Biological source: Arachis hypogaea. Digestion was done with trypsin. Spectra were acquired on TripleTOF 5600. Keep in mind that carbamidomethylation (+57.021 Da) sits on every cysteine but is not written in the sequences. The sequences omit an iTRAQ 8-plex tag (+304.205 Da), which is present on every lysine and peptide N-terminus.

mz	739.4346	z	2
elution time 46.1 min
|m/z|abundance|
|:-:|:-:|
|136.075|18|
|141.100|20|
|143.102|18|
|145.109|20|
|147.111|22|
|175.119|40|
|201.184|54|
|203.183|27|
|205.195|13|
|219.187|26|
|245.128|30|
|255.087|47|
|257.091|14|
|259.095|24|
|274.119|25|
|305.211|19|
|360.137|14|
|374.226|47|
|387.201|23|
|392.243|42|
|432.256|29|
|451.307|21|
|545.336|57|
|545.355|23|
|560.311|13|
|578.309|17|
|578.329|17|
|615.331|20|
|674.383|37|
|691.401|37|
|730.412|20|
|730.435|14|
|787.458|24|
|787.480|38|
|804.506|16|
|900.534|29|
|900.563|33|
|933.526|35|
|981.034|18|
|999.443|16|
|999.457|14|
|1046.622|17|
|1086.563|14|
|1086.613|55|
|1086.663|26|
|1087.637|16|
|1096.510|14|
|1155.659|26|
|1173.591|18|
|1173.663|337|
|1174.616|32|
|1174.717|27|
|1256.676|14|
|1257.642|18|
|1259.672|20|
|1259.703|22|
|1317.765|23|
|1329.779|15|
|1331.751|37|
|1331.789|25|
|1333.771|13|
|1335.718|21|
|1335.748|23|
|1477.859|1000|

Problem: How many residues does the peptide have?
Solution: Residues: 10.

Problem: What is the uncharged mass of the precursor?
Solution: Result 1476.855 Da; calc: (m/z − 1.00728) × 2.

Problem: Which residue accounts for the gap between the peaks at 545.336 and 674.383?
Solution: Gap of 129.047 observed, consistent with residue mass 129.043 for glutamate (E).

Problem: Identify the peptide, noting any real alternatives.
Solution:
  SWLLELGLSR, secure, 99%

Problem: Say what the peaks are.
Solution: 175.119 [y1 +R], 432.256 [y4 +GLS], 545.336 [y5 +L], 674.383 [y6 +E], 787.458 [y7 +L], 900.563 [y8 +L], 1086.613 [y9 +W], 392.243 [b1 +S], 578.329 [b2 +W], 691.401 [b3 +L], 804.506 [b4 +L], 933.526 [b5 +E], 1046.622 [b6 +L], 245.128 [y2-NH3], 560.311 [b2-H2O], 730.435 [precursor-H2O++], 1477.859 [precursor], 305.211 [whole tag]

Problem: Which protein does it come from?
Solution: SAM domain-containing protein (Ahy_Scaffold8g108534, A0A444WNF1), residues 228 to 237; number of other genes with the same peptide: 1.

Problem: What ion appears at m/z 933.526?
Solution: Identity of m/z 933.526: b5 - the first 5 residues (SWLLE), charge 1+.

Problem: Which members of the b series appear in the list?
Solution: b1, b2, b3, b4, b5 and b6.